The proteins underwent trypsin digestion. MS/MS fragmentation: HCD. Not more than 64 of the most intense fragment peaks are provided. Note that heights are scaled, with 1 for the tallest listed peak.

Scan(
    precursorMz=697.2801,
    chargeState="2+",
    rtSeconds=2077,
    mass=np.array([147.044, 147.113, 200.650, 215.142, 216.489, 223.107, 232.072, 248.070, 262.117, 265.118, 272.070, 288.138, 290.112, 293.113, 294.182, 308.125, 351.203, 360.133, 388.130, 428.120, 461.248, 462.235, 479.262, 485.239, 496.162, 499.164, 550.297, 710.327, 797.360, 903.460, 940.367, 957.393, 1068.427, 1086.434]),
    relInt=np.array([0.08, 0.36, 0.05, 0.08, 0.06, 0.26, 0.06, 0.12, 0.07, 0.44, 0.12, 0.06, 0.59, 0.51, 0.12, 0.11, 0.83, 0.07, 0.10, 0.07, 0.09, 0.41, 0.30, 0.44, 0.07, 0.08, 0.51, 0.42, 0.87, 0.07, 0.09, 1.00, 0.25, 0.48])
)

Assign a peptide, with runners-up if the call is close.
GSYEC[Carbamidomethyl]SC[Carbamidomethyl]AQGFK [very strong]

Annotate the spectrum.
y1 147.11 | y2 294.18 | y3 351.20 | y4 479.26 | y5 550.30 | y6 710.33 | y7 797.36 | y8 957.39 | y9 1086.43 | b3 308.13 | y4-H2O 461.25 | y4-NH3 462.24 | y8-NH3 940.37 | y9-H2O 1068.43 | b3-H2O 290.11 | internal C[Carbamidomethyl]S 248.07 | internal YE-CO 265.12 | internal YE 293.11 | internal C[Carbamidomethyl]AQ 360.13

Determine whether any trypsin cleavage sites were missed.
No missed sites.